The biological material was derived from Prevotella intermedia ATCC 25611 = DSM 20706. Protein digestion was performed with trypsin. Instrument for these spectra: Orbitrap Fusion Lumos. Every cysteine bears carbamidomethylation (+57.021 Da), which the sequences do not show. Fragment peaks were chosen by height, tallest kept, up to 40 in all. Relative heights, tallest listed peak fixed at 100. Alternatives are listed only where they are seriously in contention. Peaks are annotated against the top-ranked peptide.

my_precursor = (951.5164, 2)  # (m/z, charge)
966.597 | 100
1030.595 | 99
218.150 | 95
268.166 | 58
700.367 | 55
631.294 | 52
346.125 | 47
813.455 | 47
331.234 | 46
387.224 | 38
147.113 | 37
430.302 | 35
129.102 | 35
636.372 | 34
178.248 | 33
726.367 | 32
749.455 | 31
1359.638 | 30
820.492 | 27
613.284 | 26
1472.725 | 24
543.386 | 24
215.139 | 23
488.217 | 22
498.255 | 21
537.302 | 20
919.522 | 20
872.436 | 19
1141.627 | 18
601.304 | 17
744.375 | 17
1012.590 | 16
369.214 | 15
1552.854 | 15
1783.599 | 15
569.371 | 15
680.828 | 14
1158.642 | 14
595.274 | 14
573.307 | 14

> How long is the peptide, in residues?
The peptide has 17 residues.

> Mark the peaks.
* 129.102 = y1-H2O
* 147.113 = y1
* 215.139 = int TI
* 218.150 = y2
* 268.166 = b3-H2O
* 331.234 = y3
* 346.125 = int TED
* 369.214 = b4-H2O
* 387.224 = b4
* 430.302 = y4
* 488.217 = int PM[Oxidation]KD
* 498.255 = b5-H2O
* 543.386 = y5
* 601.304 = int PM[Oxidation]KDI
* 613.284 = b6-H2O
* 631.294 = b6
* 636.372 = y11++
* 700.367 = int PM[Oxidation]KDIV
* 726.367 = b7-H2O
* 744.375 = b7
* 872.436 = b8
* 919.522 = p-CH4SO++
* 966.597 = y9-CH4SO
* 1012.590 = y9-H2O
* 1030.595 = y9
* 1141.627 = y10-NH3
* 1359.638 = b12
* 1472.725 = b13
* 1552.854 = y14-CH4SO

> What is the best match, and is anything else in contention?
ATITEDLQPM[Oxidation]KDIVIAK (prob. 0.99)

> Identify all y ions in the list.
y1, y2, y3, y4, y5, y9 and y11.

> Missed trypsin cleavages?
No cut occurred after K11, so the count is 1.

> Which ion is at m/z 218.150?
You are looking at y2 at m/z 218.150, which corresponds to the last 2 residues (AK), charge 1+.